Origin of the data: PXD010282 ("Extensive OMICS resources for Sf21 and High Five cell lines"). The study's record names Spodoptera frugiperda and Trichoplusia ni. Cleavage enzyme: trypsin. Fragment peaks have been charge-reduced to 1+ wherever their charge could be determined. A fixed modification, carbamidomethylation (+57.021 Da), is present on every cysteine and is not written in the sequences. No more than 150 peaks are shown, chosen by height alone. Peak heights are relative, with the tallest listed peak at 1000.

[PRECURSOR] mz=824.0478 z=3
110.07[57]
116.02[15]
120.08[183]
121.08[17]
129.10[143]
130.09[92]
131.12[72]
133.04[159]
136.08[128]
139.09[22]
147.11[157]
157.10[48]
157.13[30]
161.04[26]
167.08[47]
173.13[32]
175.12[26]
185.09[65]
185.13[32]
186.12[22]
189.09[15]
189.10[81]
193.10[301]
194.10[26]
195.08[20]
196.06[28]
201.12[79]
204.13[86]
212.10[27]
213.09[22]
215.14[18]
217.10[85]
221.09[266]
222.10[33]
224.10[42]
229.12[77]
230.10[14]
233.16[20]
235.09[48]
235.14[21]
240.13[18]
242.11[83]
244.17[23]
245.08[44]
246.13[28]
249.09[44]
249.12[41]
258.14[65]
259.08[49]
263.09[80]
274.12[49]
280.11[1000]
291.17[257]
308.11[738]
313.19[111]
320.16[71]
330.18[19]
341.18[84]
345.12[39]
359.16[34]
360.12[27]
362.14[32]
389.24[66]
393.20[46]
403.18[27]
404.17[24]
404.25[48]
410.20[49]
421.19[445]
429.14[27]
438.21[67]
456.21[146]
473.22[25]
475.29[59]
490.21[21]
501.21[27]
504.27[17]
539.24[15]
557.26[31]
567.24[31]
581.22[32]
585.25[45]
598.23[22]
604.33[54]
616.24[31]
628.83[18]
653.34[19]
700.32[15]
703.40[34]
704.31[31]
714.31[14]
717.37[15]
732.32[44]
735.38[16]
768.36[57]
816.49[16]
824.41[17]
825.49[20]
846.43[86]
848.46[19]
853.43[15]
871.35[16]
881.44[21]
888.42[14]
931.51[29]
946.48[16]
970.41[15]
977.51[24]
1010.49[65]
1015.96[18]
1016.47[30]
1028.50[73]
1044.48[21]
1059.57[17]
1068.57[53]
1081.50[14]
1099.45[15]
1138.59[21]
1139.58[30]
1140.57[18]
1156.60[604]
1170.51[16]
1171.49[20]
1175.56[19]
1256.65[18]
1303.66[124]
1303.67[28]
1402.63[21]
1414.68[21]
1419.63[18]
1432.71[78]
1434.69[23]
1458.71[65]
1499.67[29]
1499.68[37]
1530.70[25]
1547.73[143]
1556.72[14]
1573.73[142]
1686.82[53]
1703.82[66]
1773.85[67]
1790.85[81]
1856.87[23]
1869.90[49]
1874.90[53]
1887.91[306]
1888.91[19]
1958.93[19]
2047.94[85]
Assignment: GYVEM[Oxidation]TSIDSDTSHDIVEAISGK
Probability correct: 99%
Elemental formula: C103H164N26O42S
Calculated mass: 2469.1217 Da
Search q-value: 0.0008
Precursor neutral mass: 2469.122 Da
Assignments: 110.07 Imm-H; 129.10 y(1)-H2O; 130.09 y(1)-NH3; 136.08 Imm-Y; 147.11 y(1); 186.12 y(2)-H2O; 193.10 a(2); 194.10 a(2) isotope; 204.13 y(2); 221.09 b(2); 222.10 b(2) isotope; 240.13 int(ISG-H2O); 258.14 int(ISG); 291.17 y(3); 320.16 b(3); 403.18 int(SIDS); 404.25 y(4); 475.29 y(5); 604.33 y(6); 628.83 y(12)++; 703.40 y(7); 816.49 y(8); 931.51 y(9); 1068.57 y(10); 1099.45 b(10); 1256.65 y(12); 1458.71 y(14); 1556.72 y(15)-NH3; 1573.73 y(15); 1686.82 y(16); 1773.85 y(17); 1856.87 y(18)-H2O; 1874.90 y(18)